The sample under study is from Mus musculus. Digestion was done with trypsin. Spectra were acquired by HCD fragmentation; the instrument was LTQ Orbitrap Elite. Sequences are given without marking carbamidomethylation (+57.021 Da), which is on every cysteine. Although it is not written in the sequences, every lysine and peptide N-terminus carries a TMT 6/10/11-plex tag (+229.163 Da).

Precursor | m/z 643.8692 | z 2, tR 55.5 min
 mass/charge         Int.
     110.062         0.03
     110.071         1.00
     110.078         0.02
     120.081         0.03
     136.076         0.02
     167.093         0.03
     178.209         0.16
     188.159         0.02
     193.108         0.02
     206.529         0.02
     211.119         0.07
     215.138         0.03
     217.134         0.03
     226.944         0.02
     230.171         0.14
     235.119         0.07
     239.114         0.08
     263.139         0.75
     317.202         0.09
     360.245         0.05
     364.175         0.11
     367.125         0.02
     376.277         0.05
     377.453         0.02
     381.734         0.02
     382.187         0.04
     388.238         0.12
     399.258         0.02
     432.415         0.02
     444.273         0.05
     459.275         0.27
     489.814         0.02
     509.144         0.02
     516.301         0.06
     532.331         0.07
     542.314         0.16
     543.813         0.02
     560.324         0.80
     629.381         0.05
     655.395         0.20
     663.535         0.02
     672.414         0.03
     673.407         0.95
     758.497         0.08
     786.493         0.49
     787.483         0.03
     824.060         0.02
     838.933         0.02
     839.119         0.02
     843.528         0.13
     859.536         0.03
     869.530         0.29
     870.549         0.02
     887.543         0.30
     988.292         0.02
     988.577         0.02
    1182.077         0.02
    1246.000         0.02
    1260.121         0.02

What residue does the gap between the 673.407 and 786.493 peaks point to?
The interval measures 113.086 and matches leucine or isoleucine (L/I), residue mass 113.084.

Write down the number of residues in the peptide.
The peptide has 10 residues.

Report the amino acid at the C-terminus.
That is phenylalanine (F).

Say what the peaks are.
110.071 is immonium H; 120.081 is immonium F; 211.119 is TH-CO internal; 215.138 is TL internal; 230.171 is intact tag; 235.119 is HP internal; 239.114 is TH internal; 263.139 is y2; 317.202 is b1; 360.245 is a2; 382.187 is y3-H2O; 388.238 is b2; 399.258 is ATLI internal; 459.275 is b3; 532.331 is a4; 542.314 is b4-H2O; 560.324 is b4; 655.395 is b5-H2O; 673.407 is b5; 758.497 is a6; 786.493 is b6; 869.530 is b7-H2O; 887.543 is b7

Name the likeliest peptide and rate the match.
SAATLITHPF 99%

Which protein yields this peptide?
Mitochondrial carrier homolog 2 (Mtch2, Q791V5), residues 132 to 141.

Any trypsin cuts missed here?
None present.

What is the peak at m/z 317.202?
The peak at m/z 317.202 is b1: the first residue (S), charge 1+.